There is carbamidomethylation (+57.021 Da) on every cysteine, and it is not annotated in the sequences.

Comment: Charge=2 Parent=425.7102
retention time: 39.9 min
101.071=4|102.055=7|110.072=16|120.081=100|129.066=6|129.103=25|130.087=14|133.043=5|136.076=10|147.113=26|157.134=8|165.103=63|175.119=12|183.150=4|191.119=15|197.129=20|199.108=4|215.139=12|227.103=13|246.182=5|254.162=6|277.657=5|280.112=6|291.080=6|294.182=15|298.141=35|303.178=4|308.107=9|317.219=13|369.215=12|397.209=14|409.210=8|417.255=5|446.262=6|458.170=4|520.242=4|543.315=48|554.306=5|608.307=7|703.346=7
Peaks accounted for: immonium F = 120.081, y5 = 543.315, PEA internal = 298.141, y1 = 147.113, y1-H2O = 129.103, y1-NH3 = 130.087, PEAV internal = 397.209, y3 = 317.219, b2 = 308.107, y6 = 703.346, immonium E = 102.055, a2 = 280.112, y4 = 446.262, y2 = 246.182, immonium C(cam) = 133.043, CPEA internal = 458.170
Call: FCPEAVK
Confidence: 0.99
Monoisotopic mass: 849.4055 Da
Explained intensity: 55%
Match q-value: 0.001
Order not fixed by the main ion series: none

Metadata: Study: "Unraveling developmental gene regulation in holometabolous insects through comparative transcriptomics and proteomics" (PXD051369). The sample was obtained from Bombyx mori. Enzyme: trypsin. The fragmentation method was HCD, and the measurements were made on Orbitrap Exploris 480.